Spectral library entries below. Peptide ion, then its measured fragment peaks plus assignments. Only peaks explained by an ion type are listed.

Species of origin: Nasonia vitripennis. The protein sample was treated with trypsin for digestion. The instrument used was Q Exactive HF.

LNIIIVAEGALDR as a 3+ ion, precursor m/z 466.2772
1) 531.288;100 = y5
2) 341.218;52 = b3
3) 228.134;45 = b2
4) 175.119;43 = y1
5) 454.302;41 = b4
6) 660.329;39 = y6
7) 731.366;36 = y7
8) 102.055;33 = immonium E
9) 403.229;30 = y3
10) 290.146;21 = y2
11) 567.386;18 = b5
12) 474.266;17 = y4
13) 201.086;14 = internal AE
14) 830.436;14 = y8
15) 642.319;14 = y6-H2O
16) 199.180;14 = internal II-CO
17) 227.174;12 = internal II
18) 200.138;12 = a2
19) 173.092;11 = internal AE-CO
20) 185.164;8 = internal IV-CO
21) 666.453;8 = b6
22) 426.305;8 = a4
23) 943.522;6 = y9
24) 437.275;6 = b4-NH3
25) 171.113;6 = internal VA
26) 101.071;5 = internal GA-CO
27) 550.356;5 = b5-NH3
28) 211.106;5 = b2-NH3
29) 539.389;5 = a5
30) 213.159;5 = internal IV
31) 273.117;5 = y2-NH3
32) 129.065;4 = internal GA
33) 258.109;4 = internal AEG
34) 340.260;4 = internal III
35) 143.118;3 = internal VA-CO
36) 158.092;3 = y1-NH3
37) 229.117;3 = internal LD
38) 313.222;2 = a3
39) 386.206;2 = y3-NH3
40) 737.486;2 = b7
Estimated confidence: 0.99

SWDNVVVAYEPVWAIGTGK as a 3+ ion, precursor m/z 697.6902
1) 928.523;100 = y9
2) 732.403;67 = y7
3) 546.324;31 = y6
4) 475.287;31 = y5
5) 362.203;28 = y4
6) 159.091;28 = immonium W
7) 602.254;27 = b5
8) 464.765;23 = y9++
9) 454.242;22 = internal PVWA
10) 701.324;18 = b6
11) 684.301;16 = b6-NH3
12) 246.123;14 = a2
13) 831.475;14 = y8
14) 274.119;14 = b2
15) 871.430;14 = b8
16) 585.230;13 = b5-NH3
17) 800.396;12 = b7
18) 1057.572;12 = y10
19) 204.134;11 = y2
20) 329.144;10 = internal DNV
21) 1220.627;10 = y11
22) 683.310;10 = b6-H2O
23) 256.108;9 = b2-H2O
24) 783.366;9 = b7-NH3
25) 854.410;9 = b8-NH3
26) 853.417;9 = b8-H2O
27) 364.150;7 = internal AYE
28) 1039.548;7 = y10-H2O
29) 782.378;7 = b7-H2O
30) 428.214;7 = internal DNVV
31) 305.181;6 = y3
32) 567.325;6 = internal PVWAI
Estimated confidence: 0.99

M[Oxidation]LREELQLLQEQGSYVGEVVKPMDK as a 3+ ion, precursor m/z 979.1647
1) 490.232;100 = y4
2) 1002.527;78 = y9
3) 1142.623;78 = b9
4) 1029.540;74 = b8
5) 916.456;64 = b7
6) 1408.713;51 = y13
7) 515.274;44 = b8++
8) 1101.592;38 = y10
9) 286.139;38 = internal VGE
10) 973.486;36 = prec-NH3+++
11) 1270.673;36 = b10
12) 618.328;32 = y5
13) 458.731;27 = b7++
14) 1399.720;25 = b11
15) 1084.568;22 = y10-NH3
16) 1264.657;22 = y11
17) 945.508;20 = y8
18) 788.396;19 = b6
19) 1159.594;18 = b20++
20) 1351.684;18 = y12
21) 792.904;18 = b13++
22) 909.437;17 = b15-NH3++
23) 717.391;17 = y6
24) 242.150;15 = internal LQ
Estimated confidence: 0.99

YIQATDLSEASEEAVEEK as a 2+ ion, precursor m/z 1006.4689
1) 1207.529;100 = y11
2) 405.210;71 = b3
3) 249.159;68 = a2
4) 1536.686;58 = y14
5) 1435.638;47 = y13
6) 991.456;44 = y9
7) 1120.500;37 = y10
8) 1320.612;36 = y12
9) 920.419;35 = y8
10) 277.154;34 = b2
11) 859.391;25 = y16-H2O++
12) 575.303;24 = y5
13) 387.188;24 = y3-H2O
14) 504.266;19 = y4
15) 476.251;19 = b4
16) 200.102;17 = internal QA
17) 1718.776;14 = b16-H2O
18) 833.386;14 = y7
19) 276.155;12 = y2
20) 1735.775;12 = y16
21) 692.323;12 = b6
22) 805.408;10 = b7
23) 416.177;9 = internal QATD
24) 674.308;9 = b6-H2O
25) 147.113;9 = y1
26) 1589.717;8 = b15-H2O
27) 172.108;8 = internal QA-CO
Estimated confidence: 0.99

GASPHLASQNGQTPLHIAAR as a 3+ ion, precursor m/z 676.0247
1) 777.473;100 = y7
2) 389.241;31 = y7++
3) 878.522;28 = y8
4) 567.338;25 = y5
5) 175.118;23 = y1
6) 284.171;19 = y5++
7) 849.430;18 = b9
8) 430.276;17 = y4
9) 317.192;15 = y3
10) 670.349;14 = prec-NH3+++
11) 563.292;13 = b6
12) 634.330;12 = b7
13) 732.390;12 = y14++
14) 604.328;12 = y17+++
15) 848.942;11 = y16-NH3++
16) 450.209;10 = b5
17) 1020.485;10 = b11
18) 216.098;9 = b3
19) 680.427;9 = y6
20) 439.763;8 = y8++
21) 1249.593;8 = b13
22) 535.300;7 = a6
23) 831.408;7 = b9-H2O
24) 510.746;7 = b11++
25) 1148.544;7 = b12
26) 788.927;7 = y15++
27) 1063.597;6 = y10
28) 1006.566;6 = y9
Estimated confidence: 0.99

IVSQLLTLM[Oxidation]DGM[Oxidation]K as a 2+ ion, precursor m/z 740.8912
1) 185.164;100 = a2
2) 827.360;65 = y7
3) 940.443;64 = y8
4) 216.097;63 = internal SQ
5) 213.159;62 = b2
6) 876.446;47 = y8-CH4SO
7) 329.181;42 = internal SQL
8) 763.363;42 = y7-CH4SO
9) 1053.531;37 = y9
10) 1204.620;37 = y11-CH4SO
11) 1268.618;31 = y11
12) 989.533;27 = y9-CH4SO
13) 726.317;26 = y6
14) 428.249;24 = b4
15) 613.228;18 = y5
16) 541.330;18 = b5
17) 129.102;16 = y1-H2O
18) 351.168;16 = y3
19) 442.266;16 = internal SQLL
20) 466.195;15 = y4
21) 662.318;14 = y6-CH4SO
22) 549.234;13 = y5-CH4SO
23) 410.239;12 = b4-H2O
24) 315.165;10 = internal VSQ
25) 227.174;9 = internal LL
26) 300.191;7 = b3
27) 199.179;7 = internal LL-CO
28) 513.334;7 = a5
29) 147.112;7 = y1
30) 922.438;6 = y8-H2O
31) 242.149;6 = internal QL
32) 187.107;6 = internal VS
33) 297.155;6 = internal VSQ-H2O
34) 523.320;4 = b5-H2O
35) 311.171;4 = internal SQL-H2O
36) 1181.578;3 = y10
37) 294.146;3 = y2
38) 1164.565;3 = y10-NH3
39) 402.195;3 = y4-CH4SO
Estimated confidence: 0.99